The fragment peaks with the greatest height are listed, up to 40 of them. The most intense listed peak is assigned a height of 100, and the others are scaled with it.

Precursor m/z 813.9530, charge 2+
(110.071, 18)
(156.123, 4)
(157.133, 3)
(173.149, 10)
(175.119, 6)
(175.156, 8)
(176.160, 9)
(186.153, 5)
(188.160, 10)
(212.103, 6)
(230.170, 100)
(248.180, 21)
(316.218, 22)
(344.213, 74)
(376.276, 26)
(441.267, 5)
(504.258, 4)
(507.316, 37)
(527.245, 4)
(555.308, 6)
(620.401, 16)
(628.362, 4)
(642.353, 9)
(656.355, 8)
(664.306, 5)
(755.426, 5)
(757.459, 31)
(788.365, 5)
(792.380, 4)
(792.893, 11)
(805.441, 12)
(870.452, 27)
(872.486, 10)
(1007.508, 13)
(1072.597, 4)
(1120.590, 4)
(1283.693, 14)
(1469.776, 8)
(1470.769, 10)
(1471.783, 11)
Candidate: (+229.16)-NPNTVDHIMK(+229.16), 99%
PTMs: a TMT 6/10/11-plex tag on the N-terminus and a TMT 6/10/11-plex tag on K10
Theoretical neutral mass: 1625.8965 Da
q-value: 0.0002
Protein: Protein S100 (s100a10b, I3JGI1)
Protein positions: 50-59
Organism: Oreochromis niloticus
Precursor neutral mass: 1625.891 Da
Residues whose order the peaks leave open: none
Annotation:
cleaved tag: 230.170
b1+: 344.213
y2+: 507.316
y4+: 757.459
b6+: 870.452
y1+: 376.276
a1+: 316.218
imm H: 110.071
y3+: 620.401
y9+: 1283.693
b7+: 1007.508
precursor-NH3++: 805.441
y5+: 872.486
y9++: 642.353
b4+: 656.355
internal-PN: 212.103
b3+: 555.308
b5+: 755.426
internal-PNTVDH: 664.306
b2+: 441.267
y7+: 1072.597
a4+: 628.362
b7++: 504.258
internal-PNTVD: 527.245
b8+: 1120.590

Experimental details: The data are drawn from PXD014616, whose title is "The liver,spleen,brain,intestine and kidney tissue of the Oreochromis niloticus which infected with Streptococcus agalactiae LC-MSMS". The biological material was derived from Oreochromis niloticus niloticus. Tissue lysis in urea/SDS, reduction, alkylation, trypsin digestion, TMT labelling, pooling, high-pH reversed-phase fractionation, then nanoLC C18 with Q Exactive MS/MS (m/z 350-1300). Conditions of this sample: fraction: 10. Digestion protease: trypsin. Fragmentation: HCD; instrument: Q Exactive.